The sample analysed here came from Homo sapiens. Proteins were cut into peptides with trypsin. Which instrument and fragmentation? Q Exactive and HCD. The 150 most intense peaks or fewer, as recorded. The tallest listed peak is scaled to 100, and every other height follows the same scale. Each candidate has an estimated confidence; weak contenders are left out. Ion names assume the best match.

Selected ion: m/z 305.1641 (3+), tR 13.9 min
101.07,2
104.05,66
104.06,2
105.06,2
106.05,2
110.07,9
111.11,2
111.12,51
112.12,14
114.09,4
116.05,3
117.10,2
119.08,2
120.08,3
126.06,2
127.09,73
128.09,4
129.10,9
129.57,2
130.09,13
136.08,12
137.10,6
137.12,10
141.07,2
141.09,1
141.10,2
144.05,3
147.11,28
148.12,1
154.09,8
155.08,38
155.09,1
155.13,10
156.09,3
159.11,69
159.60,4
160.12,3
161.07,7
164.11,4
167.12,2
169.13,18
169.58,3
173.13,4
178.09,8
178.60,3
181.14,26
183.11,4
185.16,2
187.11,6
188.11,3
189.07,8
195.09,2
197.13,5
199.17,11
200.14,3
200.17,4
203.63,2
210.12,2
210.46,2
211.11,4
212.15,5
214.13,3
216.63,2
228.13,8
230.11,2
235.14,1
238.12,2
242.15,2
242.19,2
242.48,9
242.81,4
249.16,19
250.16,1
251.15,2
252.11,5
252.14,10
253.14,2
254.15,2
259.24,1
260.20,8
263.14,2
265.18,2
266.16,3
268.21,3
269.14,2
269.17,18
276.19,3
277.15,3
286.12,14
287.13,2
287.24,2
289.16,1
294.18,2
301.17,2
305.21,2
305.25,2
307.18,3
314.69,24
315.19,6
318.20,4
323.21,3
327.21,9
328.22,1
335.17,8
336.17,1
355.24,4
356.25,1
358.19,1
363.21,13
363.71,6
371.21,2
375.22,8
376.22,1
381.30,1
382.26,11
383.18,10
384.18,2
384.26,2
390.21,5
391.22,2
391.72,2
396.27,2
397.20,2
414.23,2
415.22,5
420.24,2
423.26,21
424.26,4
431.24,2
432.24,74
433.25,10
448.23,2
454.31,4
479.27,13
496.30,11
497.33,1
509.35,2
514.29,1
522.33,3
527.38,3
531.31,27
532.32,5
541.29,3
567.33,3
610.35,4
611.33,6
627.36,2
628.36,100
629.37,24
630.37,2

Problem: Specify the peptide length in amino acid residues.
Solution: It contains 9 residues.

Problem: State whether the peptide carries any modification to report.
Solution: Yes. Modification list: a heavy SILAC label on R9.

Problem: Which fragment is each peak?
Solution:
104.05 → M immonium
105.06 → M immonium isotope
110.07 → H immonium
159.60 → y2++
161.07 → a2
164.11 → y1-NH3
181.14 → y1
188.11 → y3++
189.07 → b2
210.12 → y6+++
210.46 → y6+++ isotope
216.63 → y4++
242.48 → y7+++
242.81 → y7+++ isotope
252.11 → int GGH
252.14 → int GPP
253.14 → int GPP isotope
254.15 → int PVG
266.16 → y5++
286.12 → b3
287.13 → b3 isotope
294.18 → int PPV
301.17 → y2-NH3
314.69 → y6++
315.19 → y6++ isotope
318.20 → y2
358.19 → y3-NH3
363.21 → y7++
363.71 → y7++ isotope
375.22 → y3
376.22 → y3 isotope
383.18 → b4
384.18 → b4 isotope
391.72 → y8++
414.23 → y4-H2O
415.22 → y4-NH3
432.24 → y4
433.25 → y4 isotope
448.23 → int PVGGH
531.31 → y5
532.32 → y5 isotope
611.33 → y6-NH3
628.36 → y6
629.37 → y6 isotope
630.37 → y6 2nd isotope

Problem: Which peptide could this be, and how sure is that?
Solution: MGPPVGGHR(+6) (prob. 99%)